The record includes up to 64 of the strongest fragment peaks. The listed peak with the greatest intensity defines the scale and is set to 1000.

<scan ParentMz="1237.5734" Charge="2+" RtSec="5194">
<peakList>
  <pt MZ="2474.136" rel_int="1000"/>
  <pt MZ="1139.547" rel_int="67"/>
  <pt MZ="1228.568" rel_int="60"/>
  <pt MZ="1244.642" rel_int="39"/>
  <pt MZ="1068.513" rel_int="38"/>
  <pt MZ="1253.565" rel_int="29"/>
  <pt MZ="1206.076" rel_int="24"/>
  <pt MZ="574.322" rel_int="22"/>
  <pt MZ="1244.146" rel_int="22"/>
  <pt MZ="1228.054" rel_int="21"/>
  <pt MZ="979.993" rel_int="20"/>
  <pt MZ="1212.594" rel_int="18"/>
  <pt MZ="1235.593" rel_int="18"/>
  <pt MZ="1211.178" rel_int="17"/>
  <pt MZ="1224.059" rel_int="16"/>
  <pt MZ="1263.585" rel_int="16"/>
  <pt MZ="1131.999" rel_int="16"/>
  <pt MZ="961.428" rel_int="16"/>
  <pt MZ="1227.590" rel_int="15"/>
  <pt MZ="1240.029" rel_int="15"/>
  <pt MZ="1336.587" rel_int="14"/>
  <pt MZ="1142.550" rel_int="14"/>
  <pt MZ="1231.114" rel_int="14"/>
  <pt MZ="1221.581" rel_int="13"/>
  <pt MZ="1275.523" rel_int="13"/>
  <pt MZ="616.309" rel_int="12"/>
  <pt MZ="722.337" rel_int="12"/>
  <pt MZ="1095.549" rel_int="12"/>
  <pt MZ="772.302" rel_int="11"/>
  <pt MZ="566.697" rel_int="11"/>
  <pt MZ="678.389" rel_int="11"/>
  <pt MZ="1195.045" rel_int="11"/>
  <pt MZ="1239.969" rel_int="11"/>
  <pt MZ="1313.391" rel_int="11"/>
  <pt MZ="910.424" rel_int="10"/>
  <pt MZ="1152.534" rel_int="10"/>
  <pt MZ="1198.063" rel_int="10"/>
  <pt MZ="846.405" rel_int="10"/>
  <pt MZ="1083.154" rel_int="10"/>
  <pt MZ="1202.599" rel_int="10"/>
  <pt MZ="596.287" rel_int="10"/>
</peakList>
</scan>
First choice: VSC[Propionamide]LGVTDDGM[Oxidation]AVATGSWDSFLR (prob. 60%)
Neutral mass: 2473.132 Da
What each peak is: 910.424 [y7], 1068.513 [y9], 1139.547 [y10], 846.405 [b8], 961.428 [b9], 1221.581 [y11-NH3], 1228.568 [p-H2O^2], 2474.136 [p]

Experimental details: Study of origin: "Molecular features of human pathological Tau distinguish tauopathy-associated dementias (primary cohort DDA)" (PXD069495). This sample is of Homo sapiens origin. Conditions of this sample: material: cerebral cortex; clinical group: chronic traumatic encephalopathy; extract: sarkosyl-insoluble fraction. Digest: trypsin. Measurements were performed with timsTOF Pro as the instrument.